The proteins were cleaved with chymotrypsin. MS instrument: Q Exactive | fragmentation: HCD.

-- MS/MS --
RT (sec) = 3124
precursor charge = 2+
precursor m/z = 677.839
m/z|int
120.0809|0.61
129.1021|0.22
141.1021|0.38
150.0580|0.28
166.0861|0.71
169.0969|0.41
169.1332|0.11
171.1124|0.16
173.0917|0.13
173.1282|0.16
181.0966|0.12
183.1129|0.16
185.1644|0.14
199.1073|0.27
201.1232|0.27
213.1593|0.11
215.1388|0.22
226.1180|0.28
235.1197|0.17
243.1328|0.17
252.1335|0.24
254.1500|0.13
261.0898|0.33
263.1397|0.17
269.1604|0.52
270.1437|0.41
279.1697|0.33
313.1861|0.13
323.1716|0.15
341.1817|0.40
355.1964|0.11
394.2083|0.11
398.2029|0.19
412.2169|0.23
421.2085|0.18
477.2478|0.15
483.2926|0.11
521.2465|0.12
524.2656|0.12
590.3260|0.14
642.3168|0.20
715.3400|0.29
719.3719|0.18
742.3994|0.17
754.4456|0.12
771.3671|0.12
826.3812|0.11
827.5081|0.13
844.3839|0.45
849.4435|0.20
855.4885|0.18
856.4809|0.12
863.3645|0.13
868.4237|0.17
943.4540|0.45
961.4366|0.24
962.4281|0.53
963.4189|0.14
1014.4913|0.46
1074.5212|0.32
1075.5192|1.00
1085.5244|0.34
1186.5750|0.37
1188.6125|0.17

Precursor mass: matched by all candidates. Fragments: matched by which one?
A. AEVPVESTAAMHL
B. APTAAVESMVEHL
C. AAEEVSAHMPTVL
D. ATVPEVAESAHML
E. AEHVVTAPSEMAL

It's B: APTAAVESMVEHL. How many b and y ions match? 2 for A, 13 for B, 1 for C, 3 for D and 1 for E.

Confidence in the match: very strong
What each peak is: y2 269.1604, y9 1014.4913, y8 943.4540, y7 844.3839, b3 270.1437, b2 169.0969, b4 341.1817, a2 141.1021, y11 1186.5750, y10 1085.5244, y6 715.3400, b3-H2O 252.1335, b5 412.2169, y12^2 642.3168, y3 398.2029, b4-H2O 323.1716, a4 313.1861, y7-H2O 826.3812, b5-H2O 394.2083